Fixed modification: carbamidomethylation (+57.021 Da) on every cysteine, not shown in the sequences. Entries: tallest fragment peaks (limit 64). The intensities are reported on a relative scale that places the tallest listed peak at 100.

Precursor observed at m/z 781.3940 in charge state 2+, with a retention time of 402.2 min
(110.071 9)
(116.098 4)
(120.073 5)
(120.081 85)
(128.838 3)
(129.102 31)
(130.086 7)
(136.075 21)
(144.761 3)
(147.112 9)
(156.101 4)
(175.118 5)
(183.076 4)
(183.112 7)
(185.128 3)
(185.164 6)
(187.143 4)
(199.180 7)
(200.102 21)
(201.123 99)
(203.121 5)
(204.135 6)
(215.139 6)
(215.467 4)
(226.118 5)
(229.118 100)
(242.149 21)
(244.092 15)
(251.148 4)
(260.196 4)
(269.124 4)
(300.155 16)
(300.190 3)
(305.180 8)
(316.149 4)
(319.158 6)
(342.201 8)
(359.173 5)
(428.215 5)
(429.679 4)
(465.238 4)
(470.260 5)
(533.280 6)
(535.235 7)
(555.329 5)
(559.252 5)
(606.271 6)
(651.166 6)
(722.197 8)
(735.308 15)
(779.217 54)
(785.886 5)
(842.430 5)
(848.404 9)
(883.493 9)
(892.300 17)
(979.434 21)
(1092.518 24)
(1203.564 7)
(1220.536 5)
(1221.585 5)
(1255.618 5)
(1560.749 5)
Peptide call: DLLQLMIEASEDGK (0.99)
Elemental formula: C66H112N16O25S
Share of listed intensity explained: 47%
Cleavages seen: 11 of 13
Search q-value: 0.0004
Observed mass: 1560.773 Da
Peak identities:
(110.071 9) (n/a)
(116.098 4) (n/a)
(120.073 5) (n/a)
(120.081 85) (n/a)
(128.838 3) (n/a)
(129.102 31) (y1-H2O)
(130.086 7) (y1-NH3)
(136.075 21) (n/a)
(144.761 3) (n/a)
(147.112 9) (y1)
(156.101 4) (n/a)
(175.118 5) (n/a)
(183.076 4) (n/a)
(183.112 7) (n/a)
(185.128 3) (n/a)
(185.164 6) (n/a)
(187.143 4) (n/a)
(199.180 7) (n/a)
(200.102 21) (n/a)
(201.123 99) (a2)
(203.121 5) (n/a)
(204.135 6) (y2)
(215.139 6) (n/a)
(215.467 4) (n/a)
(226.118 5) (n/a)
(229.118 100) (b2)
(242.149 21) (internal-LQ)
(244.092 15) (n/a)
(251.148 4) (n/a)
(260.196 4) (n/a)
(269.124 4) (n/a)
(300.155 16) (n/a)
(300.190 3) (n/a)
(305.180 8) (n/a)
(316.149 4) (n/a)
(319.158 6) (y3)
(342.201 8) (b3)
(359.173 5) (n/a)
(428.215 5) (n/a)
(429.679 4) (n/a)
(465.238 4) (n/a)
(470.260 5) (b4)
(533.280 6) (n/a)
(535.235 7) (y5)
(555.329 5) (n/a)
(559.252 5) (n/a)
(606.271 6) (y6)
(651.166 6) (n/a)
(722.197 8) (n/a)
(735.308 15) (y7)
(779.217 54) (n/a)
(785.886 5) (n/a)
(842.430 5) (n/a)
(848.404 9) (y8)
(883.493 9) (n/a)
(892.300 17) (n/a)
(979.434 21) (y9)
(1092.518 24) (y10)
(1203.564 7) (y11-NH3)
(1220.536 5) (n/a)
(1221.585 5) (n/a)
(1255.618 5) (n/a)
(1560.749 5) (n/a)

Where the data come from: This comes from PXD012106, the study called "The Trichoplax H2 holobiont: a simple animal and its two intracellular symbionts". Source species: Trichoplax sp. H2. Conditions of this sample: material: whole animals. Protease used: trypsin. The instrument in this experiment was Q Exactive; ions were fragmented by HCD.